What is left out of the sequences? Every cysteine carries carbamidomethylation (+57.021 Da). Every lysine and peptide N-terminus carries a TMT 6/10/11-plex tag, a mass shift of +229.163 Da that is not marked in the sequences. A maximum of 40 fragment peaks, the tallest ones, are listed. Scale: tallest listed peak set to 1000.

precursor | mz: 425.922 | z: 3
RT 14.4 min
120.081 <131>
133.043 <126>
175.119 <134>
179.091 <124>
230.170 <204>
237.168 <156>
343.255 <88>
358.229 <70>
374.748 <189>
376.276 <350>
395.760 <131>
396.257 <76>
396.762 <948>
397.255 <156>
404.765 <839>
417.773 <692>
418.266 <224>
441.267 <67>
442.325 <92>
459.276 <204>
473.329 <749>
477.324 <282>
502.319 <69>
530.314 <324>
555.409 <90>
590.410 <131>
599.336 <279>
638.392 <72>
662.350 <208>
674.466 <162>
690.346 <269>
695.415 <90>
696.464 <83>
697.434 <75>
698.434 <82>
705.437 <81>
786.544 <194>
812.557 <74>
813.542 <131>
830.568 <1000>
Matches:
* GATACLPK [confident]
Molecular formula: C50[13C]8H100N12[15N]2O15S; Theoretical neutral mass: 1274.7422 Da; Intensity explained: 30%; Measured neutral mass: 1274.744 Da
Interpreted peaks:
  133.04 immonium C(cam)
  230.17 whole tag
  237.17 y2(2+)
  358.23 b2
  376.28 y1
  441.27 b3-H2O
  459.28 b3
  473.33 y2
  502.32 a4
  530.31 b4
  662.35 a5
  690.35 b5

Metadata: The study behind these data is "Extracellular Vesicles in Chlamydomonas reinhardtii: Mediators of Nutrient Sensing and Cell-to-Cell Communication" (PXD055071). Sample origin: Chlamydomonas reinhardtii. Sample details: material: extracellular vesicles from culture medium. Digestion protease: trypsin. Instrument: Orbitrap Fusion, HCD.